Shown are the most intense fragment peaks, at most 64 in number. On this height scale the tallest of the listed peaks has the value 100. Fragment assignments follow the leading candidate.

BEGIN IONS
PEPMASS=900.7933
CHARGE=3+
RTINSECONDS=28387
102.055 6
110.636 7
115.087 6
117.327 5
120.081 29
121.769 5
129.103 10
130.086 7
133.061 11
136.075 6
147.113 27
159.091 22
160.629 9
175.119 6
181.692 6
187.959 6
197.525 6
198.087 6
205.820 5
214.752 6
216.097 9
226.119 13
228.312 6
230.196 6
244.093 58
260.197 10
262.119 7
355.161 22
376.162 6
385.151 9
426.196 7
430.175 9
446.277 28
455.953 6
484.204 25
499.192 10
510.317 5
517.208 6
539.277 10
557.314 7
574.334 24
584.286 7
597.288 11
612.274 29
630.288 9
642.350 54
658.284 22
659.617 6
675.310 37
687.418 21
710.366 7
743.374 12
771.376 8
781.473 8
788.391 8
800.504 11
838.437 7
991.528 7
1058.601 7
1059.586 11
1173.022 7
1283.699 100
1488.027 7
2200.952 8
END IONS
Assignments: {"147.113": "y(1)", "260.197": "y(2)", "446.277": "y(3)", "574.334": "y(4)", "687.418": "y(5)", "800.504": "y(6)", "1058.601": "y(8)", "1283.699": "y(10)", "642.350": "y(10)++", "244.093": "b(2)", "430.175": "b(3)", "517.208": "b(4)", "630.288": "b(5)", "743.374": "b(6)", "129.103": "y(1)-H2O", "130.086": "y(1)-NH3", "557.314": "y(4)-NH3", "499.192": "b(4)-H2O", "612.274": "b(5)-H2O", "216.097": "a(2)", "226.119": "int. PQ", "262.119": "int. FN", "355.161": "int. PQE", "376.162": "int. FNN", "484.204": "int. PQEE", "597.288": "int. PQEEL", "102.055": "immonium E", "120.081": "immonium F", "159.091": "immonium W"}
Suggested sequence: N(deam)QWSIIGEFNNLPQEELLQWIK - moderate or NQ(deam)WSIIGEFNNLPQEELLQWIK - very weak
Positional isomers that this scan does not fully resolve.
Protein: Probable C-mannosyltransferase DPY19L2 (DPY19L2, Q6NUT2) | Position in protein: 607-628 | Measured neutral mass: 2699.358 Da

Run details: Biological source: Homo sapiens. Recorded for this sample: material: ejaculated spermatozoa. The protein sample was treated with trypsin for digestion. The experiment used HCD for fragmentation.